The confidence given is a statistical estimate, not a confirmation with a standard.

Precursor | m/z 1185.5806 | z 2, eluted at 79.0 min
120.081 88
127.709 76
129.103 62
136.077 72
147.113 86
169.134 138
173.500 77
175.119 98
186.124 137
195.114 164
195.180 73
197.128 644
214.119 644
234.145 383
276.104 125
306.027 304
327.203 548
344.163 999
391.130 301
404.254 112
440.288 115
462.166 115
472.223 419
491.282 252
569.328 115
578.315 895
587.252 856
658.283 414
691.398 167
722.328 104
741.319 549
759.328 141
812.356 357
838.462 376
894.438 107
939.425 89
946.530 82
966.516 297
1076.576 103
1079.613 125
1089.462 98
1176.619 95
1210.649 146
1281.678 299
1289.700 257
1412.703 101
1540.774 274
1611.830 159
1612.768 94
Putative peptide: (+26.02)-VAM(+15.99)QDATAQMAMLQFISSGLSK (confidence 90%)
PTMs: an acetaldehyde adduct on the N-terminus and oxidation on M3; Monoisotopic mass: 2369.1429 Da; Matched intensity: 72%; Bonds covered: 19 of 21; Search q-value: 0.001; Protein's organism: Homo sapiens; Measured neutral mass: 2369.147 Da; Residues the ladder does not order: V1-A2, G19-L20
Assignments:
m/z 344.163: b3
m/z 578.315: y6
m/z 587.252: b5
m/z 197.128: b2
m/z 741.319: b7-H2O
m/z 472.223: b4
m/z 658.283: b6
m/z 234.145: y2
m/z 838.462: y8
m/z 812.356: b8-H2O
m/z 391.130: internal-M(+15.99)QD
m/z 1281.678: y12
m/z 966.516: y9
m/z 1540.774: y14
m/z 491.282: y5
m/z 691.398: y7
m/z 1611.830: y15
m/z 1210.649: y11
m/z 759.328: b7
m/z 169.134: a2
m/z 1079.613: y10
m/z 462.166: internal-AM(+15.99)QD
m/z 404.254: y4
m/z 1412.703: y13
m/z 1089.462: b10
m/z 120.081: F immonium
m/z 147.113: y1
m/z 129.103: y1-H2O

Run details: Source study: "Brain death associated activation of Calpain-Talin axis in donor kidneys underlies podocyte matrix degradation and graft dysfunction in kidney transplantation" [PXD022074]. The origin of the sample is Homo sapiens. Sample conditions: run type: fraction series; material: kidney cortex biopsy, pooled; fraction: gel slice 09. Enzyme used for proteolysis: trypsin. Which instrument? Q Exactive HF.